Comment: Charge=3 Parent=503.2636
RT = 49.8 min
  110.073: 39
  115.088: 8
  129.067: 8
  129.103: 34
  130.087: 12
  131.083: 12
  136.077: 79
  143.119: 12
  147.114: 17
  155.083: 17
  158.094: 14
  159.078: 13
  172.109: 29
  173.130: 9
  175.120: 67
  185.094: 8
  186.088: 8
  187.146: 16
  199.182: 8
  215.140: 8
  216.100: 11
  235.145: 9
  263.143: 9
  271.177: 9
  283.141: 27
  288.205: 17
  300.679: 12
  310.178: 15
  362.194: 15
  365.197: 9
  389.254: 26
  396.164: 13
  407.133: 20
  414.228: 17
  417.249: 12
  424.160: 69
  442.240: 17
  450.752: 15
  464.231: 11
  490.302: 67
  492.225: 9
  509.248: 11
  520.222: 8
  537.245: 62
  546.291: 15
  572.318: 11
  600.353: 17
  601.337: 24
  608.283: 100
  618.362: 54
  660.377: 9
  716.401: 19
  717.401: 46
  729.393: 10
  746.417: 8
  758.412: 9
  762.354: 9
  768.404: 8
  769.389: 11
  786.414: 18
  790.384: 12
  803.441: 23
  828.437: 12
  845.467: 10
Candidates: {"[Carbamidomethyl]-DNHLAPGQQTTLR": "more likely than not", "DNH[Carbamidomethyl]LAPGQQTTLR": "less likely"}
These differ only in where the modification sits.
Peak annotations (top candidate): 175.12 [y1] | 288.21 [y2] | 389.25 [y3] | 490.30 [y4] | 618.36 [y5] | 746.42 [y6] | 803.44 [y7] | 450.75 [y8 2+] | 424.16 [b3] | 537.25 [b4] | 608.28 [b5] | 762.35 [b7] | 158.09 [y1-NH3] | 271.18 [y2-NH3] | 600.35 [y5-H2O] | 601.34 [y5-NH3] | 300.68 [y5-H2O 2+] | 729.39 [y6-NH3] | 365.20 [y6-NH3 2+] | 786.41 [y7-NH3] | 442.24 [y8-NH3 2+] | 407.13 [b3-NH3] | 520.22 [b4-NH3] | 396.16 [a3] | 509.25 [a4] | 155.08 [internal PG] | 186.09 [internal GQ] | 187.15 [internal TL-CO] | 215.14 [internal TL] | 283.14 [internal PGQ] | 110.07 [Imm-H]

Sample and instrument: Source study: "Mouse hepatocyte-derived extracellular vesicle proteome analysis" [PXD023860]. Sample from Mus musculus. Experimental condition: strain: AML12; material: extracellular vesicles from hepatocyte conditioned medium; genotype: wild type; medium: serum-free medium; time: 48 h conditioning; extract: ultracentrifugation EV pellet. Digestion: trypsin. Measurements were performed with Q Exactive as the instrument.